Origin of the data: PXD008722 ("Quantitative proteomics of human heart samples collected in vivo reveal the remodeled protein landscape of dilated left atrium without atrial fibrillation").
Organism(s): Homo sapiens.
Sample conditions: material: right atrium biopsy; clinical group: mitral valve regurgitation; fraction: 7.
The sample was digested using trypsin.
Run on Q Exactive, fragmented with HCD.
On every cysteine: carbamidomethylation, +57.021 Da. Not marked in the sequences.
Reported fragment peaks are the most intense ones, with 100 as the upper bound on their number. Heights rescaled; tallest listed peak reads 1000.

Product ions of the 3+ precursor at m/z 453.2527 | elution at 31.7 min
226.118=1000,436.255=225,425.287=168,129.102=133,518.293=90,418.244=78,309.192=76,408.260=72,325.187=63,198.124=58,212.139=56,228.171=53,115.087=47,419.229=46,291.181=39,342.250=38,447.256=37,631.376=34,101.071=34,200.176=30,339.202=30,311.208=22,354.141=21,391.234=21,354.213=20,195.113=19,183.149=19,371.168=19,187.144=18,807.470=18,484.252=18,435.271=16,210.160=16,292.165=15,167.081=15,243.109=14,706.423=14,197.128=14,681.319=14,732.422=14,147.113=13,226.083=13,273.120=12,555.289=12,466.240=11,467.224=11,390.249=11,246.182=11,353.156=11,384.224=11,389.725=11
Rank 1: QNQLAATLASNVK (confidence 90%)
Mods: none
Elemental formula: C57H100N18O20
Calculated mass: 1356.7361 Da
Share of listed intensity explained: 19%
Cleavages seen: 10 of 12
Precursor neutral mass: 1356.736 Da
Order not shown by the fragments: Q1-N2, S10-N11
Peak annotations:
* 129.102 = y1-H2O
* 518.293 = y5
* 228.171 = y2-H2O
* 447.256 = y4
* 631.376 = y6
* 101.071 = a1
* 354.141 = b3-NH3
* 371.168 = b3
* 484.252 = b4
* 243.109 = b2
* 732.422 = y7
* 147.113 = y1
* 226.083 = b2-NH3
* 555.289 = b5
* 466.240 = b4-H2O
* 467.224 = b4-NH3
* 246.182 = y2
* 353.156 = b3-H2O